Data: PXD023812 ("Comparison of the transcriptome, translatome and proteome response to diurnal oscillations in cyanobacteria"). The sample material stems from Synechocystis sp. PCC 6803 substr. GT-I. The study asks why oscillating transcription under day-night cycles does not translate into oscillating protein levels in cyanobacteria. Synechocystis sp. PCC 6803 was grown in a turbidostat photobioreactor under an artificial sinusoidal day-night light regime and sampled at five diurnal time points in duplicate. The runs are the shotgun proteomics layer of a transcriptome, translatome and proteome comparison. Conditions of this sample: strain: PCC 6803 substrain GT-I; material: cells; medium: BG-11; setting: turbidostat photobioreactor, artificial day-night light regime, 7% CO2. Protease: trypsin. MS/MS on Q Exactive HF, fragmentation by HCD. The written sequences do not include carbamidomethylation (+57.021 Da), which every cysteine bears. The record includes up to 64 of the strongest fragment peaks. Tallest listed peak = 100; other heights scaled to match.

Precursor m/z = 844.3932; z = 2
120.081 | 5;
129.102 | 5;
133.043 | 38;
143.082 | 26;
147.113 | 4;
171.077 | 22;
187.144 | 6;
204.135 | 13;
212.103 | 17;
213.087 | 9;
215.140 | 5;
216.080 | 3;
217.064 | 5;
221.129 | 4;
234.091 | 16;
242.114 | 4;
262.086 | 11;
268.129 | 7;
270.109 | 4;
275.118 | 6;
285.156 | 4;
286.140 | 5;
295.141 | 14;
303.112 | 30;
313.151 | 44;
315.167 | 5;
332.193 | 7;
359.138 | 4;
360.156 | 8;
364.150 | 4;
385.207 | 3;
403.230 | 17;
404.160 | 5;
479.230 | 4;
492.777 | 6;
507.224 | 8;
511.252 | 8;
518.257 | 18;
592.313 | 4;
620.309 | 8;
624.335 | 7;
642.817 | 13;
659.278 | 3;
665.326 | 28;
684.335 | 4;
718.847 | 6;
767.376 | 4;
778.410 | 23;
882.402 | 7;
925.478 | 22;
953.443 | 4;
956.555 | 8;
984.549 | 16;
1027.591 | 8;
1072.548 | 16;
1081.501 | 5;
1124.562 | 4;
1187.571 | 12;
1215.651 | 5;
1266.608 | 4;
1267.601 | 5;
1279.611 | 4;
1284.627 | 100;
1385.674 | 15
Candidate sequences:
#1 AACTPDFFLFDAQGK, probability 0.99
Mods: only the fixed ones
Chemical formula: C77H110N18O23S
Theoretical neutral mass: 1686.7712 Da
Precursor mass error: +0.4 ppm
Matched intensity: 66%
Bond coverage: 13 of 14
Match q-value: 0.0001
Precursor neutral mass: 1686.772 Da
Residues the ladder does not order: none
Peak labels: y11 at 1284.627, imm(C(cam)) at 133.043, b3 at 303.112, y6 at 665.326, b2 at 143.082, y7 at 778.410, y8 at 925.478, y5 at 518.257, y4 at 403.230, y9 at 1072.548, internal CT-CO at 234.091, y12 at 1385.674, y11^2 at 642.817, y2 at 204.135, y10 at 1187.571, internal CT at 262.086, internal PD at 213.087, internal PDF at 360.156, internal PDFFL at 620.309, internal PDFF at 507.224, y3 at 332.193, a3 at 275.118, b4 at 404.160, imm(F) at 120.081, y3-NH3 at 315.167, y1-H2O at 129.102, y11-NH3 at 1267.601, internal PDFFLF at 767.376, internal CTP at 359.138, y1 at 147.113, y12-H2O^2 at 684.335, y11-H2O at 1266.608